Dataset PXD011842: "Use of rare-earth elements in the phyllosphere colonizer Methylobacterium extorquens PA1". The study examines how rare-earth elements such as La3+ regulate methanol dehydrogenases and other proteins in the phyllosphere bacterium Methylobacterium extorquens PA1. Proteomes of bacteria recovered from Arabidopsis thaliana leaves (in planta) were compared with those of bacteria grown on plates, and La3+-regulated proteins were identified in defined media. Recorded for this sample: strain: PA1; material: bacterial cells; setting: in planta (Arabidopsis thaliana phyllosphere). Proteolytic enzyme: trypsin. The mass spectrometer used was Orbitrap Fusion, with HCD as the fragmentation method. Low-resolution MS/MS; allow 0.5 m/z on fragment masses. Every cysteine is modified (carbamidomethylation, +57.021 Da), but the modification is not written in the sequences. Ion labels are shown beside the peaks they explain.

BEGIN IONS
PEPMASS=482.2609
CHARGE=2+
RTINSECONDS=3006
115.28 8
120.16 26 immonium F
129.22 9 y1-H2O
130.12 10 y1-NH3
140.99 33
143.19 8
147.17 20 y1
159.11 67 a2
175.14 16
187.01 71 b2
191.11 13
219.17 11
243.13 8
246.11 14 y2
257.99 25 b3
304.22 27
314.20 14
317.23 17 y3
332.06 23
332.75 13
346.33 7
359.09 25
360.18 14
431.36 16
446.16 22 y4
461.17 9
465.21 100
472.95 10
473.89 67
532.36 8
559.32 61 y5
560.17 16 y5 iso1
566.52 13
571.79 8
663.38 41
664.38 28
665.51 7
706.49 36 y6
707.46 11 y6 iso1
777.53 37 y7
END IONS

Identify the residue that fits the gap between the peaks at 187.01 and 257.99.
The gap comes to 70.98. The residue that fits is alanine (A), residue mass 71.04.

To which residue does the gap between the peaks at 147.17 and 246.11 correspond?
The gap equals 98.94 and corresponds to valine (V), which has a residue mass of 99.07.

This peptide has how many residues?
Residues: 9.

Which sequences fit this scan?
ADAFLEAVK
Confidence in the match: 99%
Lower-ranked matches: n/a